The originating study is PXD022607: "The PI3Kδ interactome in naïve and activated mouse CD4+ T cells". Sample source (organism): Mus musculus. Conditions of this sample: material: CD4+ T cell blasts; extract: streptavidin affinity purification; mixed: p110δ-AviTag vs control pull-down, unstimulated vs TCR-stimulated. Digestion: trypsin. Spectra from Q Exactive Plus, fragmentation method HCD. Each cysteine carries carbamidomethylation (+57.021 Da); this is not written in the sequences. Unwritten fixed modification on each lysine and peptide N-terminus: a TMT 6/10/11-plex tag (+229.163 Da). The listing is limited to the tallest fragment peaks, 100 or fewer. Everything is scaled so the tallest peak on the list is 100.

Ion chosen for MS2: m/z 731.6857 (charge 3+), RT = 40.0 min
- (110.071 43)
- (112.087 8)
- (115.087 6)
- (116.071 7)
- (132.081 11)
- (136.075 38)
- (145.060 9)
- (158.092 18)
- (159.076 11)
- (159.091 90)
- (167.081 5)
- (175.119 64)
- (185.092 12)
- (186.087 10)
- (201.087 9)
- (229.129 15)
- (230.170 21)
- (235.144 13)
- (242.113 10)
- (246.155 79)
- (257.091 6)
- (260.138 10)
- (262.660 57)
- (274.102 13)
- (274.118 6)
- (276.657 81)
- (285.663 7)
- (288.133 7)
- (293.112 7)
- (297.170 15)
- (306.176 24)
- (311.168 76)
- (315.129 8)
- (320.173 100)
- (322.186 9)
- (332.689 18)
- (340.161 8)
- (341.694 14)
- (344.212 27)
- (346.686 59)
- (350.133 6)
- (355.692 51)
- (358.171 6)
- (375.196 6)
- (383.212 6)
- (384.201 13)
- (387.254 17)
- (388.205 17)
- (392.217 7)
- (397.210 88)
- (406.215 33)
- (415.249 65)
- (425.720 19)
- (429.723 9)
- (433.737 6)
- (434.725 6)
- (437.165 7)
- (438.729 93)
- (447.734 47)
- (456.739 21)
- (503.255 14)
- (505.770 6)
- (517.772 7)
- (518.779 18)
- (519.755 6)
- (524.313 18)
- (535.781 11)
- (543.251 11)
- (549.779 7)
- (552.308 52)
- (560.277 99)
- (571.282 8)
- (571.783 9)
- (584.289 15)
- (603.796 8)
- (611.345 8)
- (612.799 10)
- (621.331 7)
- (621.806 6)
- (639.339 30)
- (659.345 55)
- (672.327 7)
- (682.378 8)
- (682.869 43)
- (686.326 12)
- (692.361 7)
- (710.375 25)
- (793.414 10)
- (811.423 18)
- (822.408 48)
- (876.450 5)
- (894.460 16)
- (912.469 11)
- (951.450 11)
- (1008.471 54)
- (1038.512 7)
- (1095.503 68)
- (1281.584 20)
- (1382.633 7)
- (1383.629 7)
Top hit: NAHSATTWSGQ[Deamidated]YVGGAEAR
Posterior probability: 0.99
Calculated mass: 2192.0449 Da
Precursor mass error: -4.4 ppm
Bond coverage: 17 of 18
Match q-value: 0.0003
Protein: Streptavidin (P22629)
Order not fixed by the main ion series: G15-A16
Explained peaks:
175.12 → y1 +R
246.16 → y2 +A
375.20 → y3 +E
503.26 → y5 +GA
560.28 → y6 +G
659.35 → y7 +V
822.41 → y8 +Y
951.45 → y9 +Q[Deamidated]
1008.47 → y10 +G
1095.50 → y11 +S
1281.58 → y12 +W
1382.63 → y13 +T
344.21 → b1 +N
415.25 → b2 +A
552.31 → b3 +H
276.66 → b3 2+
639.34 → b4 +S
320.17 → b4 2+
710.38 → b5 +A
355.69 → b5 2+
811.42 → b6 +T
406.22 → b6 2+
912.47 → b7 +T
456.74 → b7 2+
549.78 → b8 2+ +W
621.81 → b10 2+ +SG
686.33 → b11 2+ +Q[Deamidated]
158.09 → y1-NH3
229.13 → y2-NH3
358.17 → y3-NH3
543.25 → y6-NH3
621.33 → b4-H2O
311.17 → b4-H2O 2+
692.36 → b5-H2O
346.69 → b5-H2O 2+
793.41 → b6-H2O
397.21 → b6-H2O 2+
894.46 → b7-H2O
447.73 → b7-H2O 2+
584.29 → b9-H2O 2+
612.80 → b10-H2O 2+
387.25 → a2
524.31 → a3
611.35 → a4
682.38 → a5
145.06 → internal SG
159.08 → internal SA
186.09 → internal GGA
201.09 → internal AE
260.14 → internal TW-CO
274.10 → internal SGQ[Deamidated]
274.12 → internal WS
288.13 → internal TW
293.11 → internal Q[Deamidated]Y
315.13 → internal GGAE
350.13 → internal GQ[Deamidated]Y
437.17 → internal SGQ[Deamidated]Y
110.07 → imm. H
112.09 → imm. R-NH3
136.08 → imm. Y
159.09 → imm. W
230.17 → intact tag
1383.63 → y13 isotope